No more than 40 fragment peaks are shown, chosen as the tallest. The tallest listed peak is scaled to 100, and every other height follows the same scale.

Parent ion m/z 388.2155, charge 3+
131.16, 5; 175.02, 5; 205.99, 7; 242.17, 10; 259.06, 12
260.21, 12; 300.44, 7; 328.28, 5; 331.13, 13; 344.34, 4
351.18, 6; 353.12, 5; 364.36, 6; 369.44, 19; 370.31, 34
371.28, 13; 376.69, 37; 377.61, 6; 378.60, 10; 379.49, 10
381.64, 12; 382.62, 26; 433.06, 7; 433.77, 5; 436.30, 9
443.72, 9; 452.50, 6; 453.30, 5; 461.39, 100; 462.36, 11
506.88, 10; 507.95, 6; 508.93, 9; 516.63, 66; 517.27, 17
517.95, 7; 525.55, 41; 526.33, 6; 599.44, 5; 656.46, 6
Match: LQGHAGPNLQK
Match confidence: fairly high
Modified residues: none
Molecular formula: C50H83N17O15
Error: -0.7 ppm
Explained intensity: 48%
Bonds covered: 8 of 10
Protein: Histone-lysine N-methyltransferase E(z) (E(z), P42124)
Residues: 340-350
Species: Drosophila melanogaster
Observed mass: 1161.625 Da
Order not shown by the fragments: N8-Q10
Annotated peaks: y5 (599.44), y5 2+ (300.44), y6 (656.46), y7 2+ (364.36), y8 2+ (433.06), y9 2+ (461.39), y10 2+ (525.55), b2 (242.17), b4 (436.30), b7 2+ (331.13), b10 2+ (508.93), y3-H2O (370.31), b8-H2O 2+ (379.49), prec-H2O 3+ (382.62)

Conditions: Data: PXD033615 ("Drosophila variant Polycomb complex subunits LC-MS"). Derived from Drosophila melanogaster. Affinity purification mass spectrometry of crosslinked Polycomb complex subunits from Drosophila embryo nuclei was used to identify alternative PRC2 forms and variant PRC1 complexes. Tagged bait proteins were purified with BioTAP-XL tandem affinity purification or a split-tag approach that requires two subunits to be tagged at once. Sample details: material: embryo nuclear extract; time: 12 to 24 h embryos; treatment: bait Ez and Jarid2 (split-tag); genotype: split-tag transgenic line; method: split-tag affinity purification. The proteins had been digested by trypsin. Fragmented by CID. Fragment m/z values are accurate only to about 0.5.